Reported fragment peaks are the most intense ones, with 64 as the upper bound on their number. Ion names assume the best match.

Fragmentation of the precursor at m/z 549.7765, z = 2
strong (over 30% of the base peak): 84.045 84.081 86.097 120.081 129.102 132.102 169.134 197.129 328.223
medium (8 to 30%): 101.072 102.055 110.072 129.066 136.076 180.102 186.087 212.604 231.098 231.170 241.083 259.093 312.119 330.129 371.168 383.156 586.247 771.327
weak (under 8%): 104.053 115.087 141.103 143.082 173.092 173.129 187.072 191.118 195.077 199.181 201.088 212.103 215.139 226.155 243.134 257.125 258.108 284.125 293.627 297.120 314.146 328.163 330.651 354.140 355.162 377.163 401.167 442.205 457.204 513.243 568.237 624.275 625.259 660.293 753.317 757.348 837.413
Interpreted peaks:
84.05,immonium E-H2O
86.10,immonium L/I
101.07,immonium Q
102.06,a1
132.10,y1
231.10,a2
231.17,y2
241.08,b2-H2O
257.13,int(AGQ)
259.09,b2
312.12,b3-H2O
314.15,int(QGQ)
328.16,int(AAGQ)
328.22,y3
330.13,b3
371.17,int(GQGQ)
383.16,b4-H2O
401.17,b4
568.24,b6-H2O
586.25,b6
625.26,b7-H2O
753.32,b8-H2O
771.33,b8
Sequence: EEAAGQGQPVL, confident
PTMs: none | Precursor error: +2.9 ppm | Share of listed intensity explained: 41% | Cleavages seen: 7 of 10 | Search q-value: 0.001 | Protein: MAP kinase-interacting serine/threonine-protein kinase 2 (MKNK2, Q9HBH9) | Species: Homo sapiens | Neutral mass: 1097.538 Da

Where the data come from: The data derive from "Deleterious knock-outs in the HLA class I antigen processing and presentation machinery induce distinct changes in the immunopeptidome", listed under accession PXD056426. Organism of origin: Homo sapiens. Conditions of this sample: strain: HAP1; material: cultured cells; extract: HLA class I immunopeptides (W6/32 immunoprecipitation). Which protease was used? None; the peptides were measured undigested. Recorded with HCD fragmentation (instrument: Q Exactive HF).